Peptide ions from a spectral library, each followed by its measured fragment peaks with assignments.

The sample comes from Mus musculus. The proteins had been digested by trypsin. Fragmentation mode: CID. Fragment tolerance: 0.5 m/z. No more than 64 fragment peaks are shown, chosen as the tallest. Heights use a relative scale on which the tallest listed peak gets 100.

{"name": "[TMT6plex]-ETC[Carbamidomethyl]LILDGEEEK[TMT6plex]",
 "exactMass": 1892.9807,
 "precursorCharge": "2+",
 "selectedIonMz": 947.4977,
 "mz_values": [359.29,376.29,460.27,505.32,592.19,620.30,634.31,705.39,733.23,734.15,818.28,819.46,820.34,821.35,846.34,847.40,861.25,862.30,868.72,895.01,898.20,899.22,901.96,906.67,912.45,914.27,915.35,917.09,921.09,924.27,925.31,926.29,927.49,928.24,929.55,931.53,932.88,935.33,936.70,938.50,959.42,960.62,1032.48,1033.39,1048.52,1073.59,1074.62,1131.66,1161.62,1260.51,1261.64,1274.61,1389.48,1390.33,1434.57,1518.75,1535.69,1536.65,1664.73,1735.65,1736.66,1737.70,1738.74,1739.71],
 "intensity_values": [5,10,4,9,2,8,10,4,17,3,2,4,93,11,34,3,3,3,6,4,3,2,7,3,12,3,5,3,9,2,6,9,2,3,7,4,2,18,3,37,12,2,3,3,36,3,100,2,15,9,3,6,7,2,6,12,9,4,3,5,9,5,6,7],
 "annotation": ["","y1","b2","y2","a3","b3","y3","a4","b4","b4 isotope","a5","","y5","y5 isotope","b5","b5 isotope","","","","","","","","","","","","","","","","","","","","a6","","y6","","prec-18^2+","b6","","","","y7","","b7","b8","y8","b9","b9 isotope","y9","b10","b10 isotope","y10","b11","y11","y11 isotope","","","","","",""]}
Chance of being right: 99%

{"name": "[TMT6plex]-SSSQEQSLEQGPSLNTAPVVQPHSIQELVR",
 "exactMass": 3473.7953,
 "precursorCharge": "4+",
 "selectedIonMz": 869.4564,
 "mz_values": [473.45,482.02,482.64,529.97,538.92,594.84,603.51,619.15,667.43,687.33,690.06,696.01,708.66,709.48,714.92,748.06,751.62,757.81,778.99,786.63,787.38,788.85,794.80,800.82,804.25,805.29,806.48,827.05,835.64,837.56,838.38,839.01,857.62,860.90,876.22,877.23,885.93,893.09,894.78,901.99,943.15,945.27,951.25,952.33,963.25,1034.47,1043.49,1062.74,1063.50,1071.64,1072.55,1076.26,1077.25,1127.32,1128.08,1135.67,1136.54,1200.60,1205.50,1206.45,1333.32,1334.37,1390.45,1391.44],
 "intensity_values": [7,2,2,12,5,2,10,2,2,2,4,100,2,1,16,2,10,13,4,2,6,2,2,5,5,3,2,2,14,5,2,1,3,6,4,2,3,9,28,2,2,3,7,4,3,6,72,2,3,23,22,4,4,3,3,7,8,11,4,2,2,3,3,4],
 "annotation": ["","","","","","","b9^2+","","","","","y19^3+ or b11^2+","","","y20^3+","","y13^2+ or y21-18^3+","y21^3+","","","","","","","","","","","","y15^2+","","","","","","","","","y16^2+","","","","y17^2+","","","","y19^2+","","","y20^2+","","","","","","","","y22^2+","b9","b9 isotope","","","",""]}
Chance of being right: 99%

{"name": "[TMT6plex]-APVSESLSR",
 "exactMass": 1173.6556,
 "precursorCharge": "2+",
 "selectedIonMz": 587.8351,
 "mz_values": [175.01,230.26,245.12,273.23,300.49,301.22,348.24,373.84,376.13,391.92,437.88,445.17,448.12,462.24,483.46,497.14,500.80,530.32,535.23,538.06,551.90,552.62,555.98,557.53,561.70,563.45,564.55,565.97,566.74,567.66,569.83,571.00,573.12,573.99,578.67,579.45,581.83,582.98,678.27,685.29,695.13,713.14,714.09,731.30,777.33,782.11,794.42,800.31,801.50,802.40,857.22,874.18,875.22,895.35,913.28,945.27,1000.26,1001.28,1016.14,1017.12,1018.30,1019.18,1020.05,1021.19],
 "intensity_values": [3,30,3,18,2,37,2,5,3,3,3,2,2,46,2,9,6,3,4,5,3,23,17,4,4,5,2,6,15,3,7,5,33,2,52,6,13,2,6,3,3,38,4,2,2,6,2,12,3,3,3,100,16,3,16,10,11,3,4,19,11,8,10,2],
 "annotation": ["y1","","","a1","","b1","","","","","","","","y4","","b3","","","","","","","","","","","","","","","","","","","prec-18^2+","","","","y6","","b5-18","b5","b5 isotope","","y7","b6-18","","b6","b6 isotope","","y8-17","y8","y8 isotope","b7-18","b7","","b8","b8 isotope","","","","","",""]}
Chance of being right: 99%